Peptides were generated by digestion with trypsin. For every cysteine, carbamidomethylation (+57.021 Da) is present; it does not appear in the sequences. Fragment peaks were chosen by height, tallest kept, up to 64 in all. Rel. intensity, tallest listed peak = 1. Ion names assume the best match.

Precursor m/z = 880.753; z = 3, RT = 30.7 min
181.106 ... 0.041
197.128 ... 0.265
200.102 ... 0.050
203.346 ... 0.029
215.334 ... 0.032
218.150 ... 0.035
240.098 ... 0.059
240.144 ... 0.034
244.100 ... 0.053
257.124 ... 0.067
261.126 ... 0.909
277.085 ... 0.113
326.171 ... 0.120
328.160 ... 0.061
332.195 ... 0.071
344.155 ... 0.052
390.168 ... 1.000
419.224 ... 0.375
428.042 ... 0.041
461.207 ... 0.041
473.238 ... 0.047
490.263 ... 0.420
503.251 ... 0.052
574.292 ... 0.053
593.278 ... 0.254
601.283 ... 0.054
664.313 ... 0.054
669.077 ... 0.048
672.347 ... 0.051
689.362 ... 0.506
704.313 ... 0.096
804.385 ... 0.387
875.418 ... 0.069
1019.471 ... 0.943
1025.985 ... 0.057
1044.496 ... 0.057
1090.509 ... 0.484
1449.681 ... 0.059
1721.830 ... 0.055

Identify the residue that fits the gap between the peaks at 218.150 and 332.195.
For a gap of 114.045, the match is asparagine (N), with residue mass 114.043.

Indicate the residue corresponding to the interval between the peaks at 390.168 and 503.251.
Observed 113.083, residue mass 113.084, matched to leucine or isoleucine (L/I).

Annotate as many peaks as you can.
* 197.128 = b(2)-64
* 200.102 = internal AQ
* 218.150 = y(2)
* 257.124 = internal QQ
* 261.126 = b(2)
* 277.085 = internal M[Oxidation]E
* 326.171 = b(3)-64
* 328.160 = internal AQQ
* 332.195 = y(3)
* 344.155 = internal QAGS
* 390.168 = b(3)
* 419.224 = y(4)
* 461.207 = internal M[Oxidation]EIA
* 473.238 = y(5)-17
* 490.263 = y(5)
* 503.251 = b(4)
* 574.292 = b(5)
* 601.283 = y(6)-17
* 689.362 = y(7)
* 804.385 = y(8)
* 875.418 = y(9)
* 1019.471 = y(11)
* 1090.509 = y(12)

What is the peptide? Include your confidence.
LM[Oxidation]EIAQQQHAQQQAGSADAQASNAK
Confidence in the match: 99%

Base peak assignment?
m/z: 390.168 | Ion: b(3) | Description: the first 3 residues (LME), charge 1+

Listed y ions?
y2, y3, y4, y5, y7, y8, y9, y11 and y12.

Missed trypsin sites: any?
None were missed.